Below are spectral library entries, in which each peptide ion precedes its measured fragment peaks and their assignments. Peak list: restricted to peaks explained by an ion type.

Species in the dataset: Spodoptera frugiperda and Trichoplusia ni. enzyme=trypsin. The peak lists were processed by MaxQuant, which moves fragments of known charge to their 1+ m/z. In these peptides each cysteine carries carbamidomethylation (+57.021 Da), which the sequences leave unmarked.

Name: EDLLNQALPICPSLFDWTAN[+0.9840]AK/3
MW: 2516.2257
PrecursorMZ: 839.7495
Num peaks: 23
120.081 8 imm. F
133.043 43 imm. C(cam)
147.112 11 y1
183.150 72 int LP-CO
211.144 50 int LP
217.082 14 a2
218.150 46 y2
243.107 14 int NQ
314.147 19 int NQA
333.177 18 y3
371.177 56 int PIC
404.213 13 y4
691.341 19 y6
696.320 14 b6-NH3
766.377 15 b7-H2O
767.357 20 b7-NH3
784.382 44 b7
880.434 20 b8-NH3
897.473 16 b8
953.441 21 y8
1153.552 21 y10
1250.604 100 y11
1410.634 16 y12
Reliability: near certain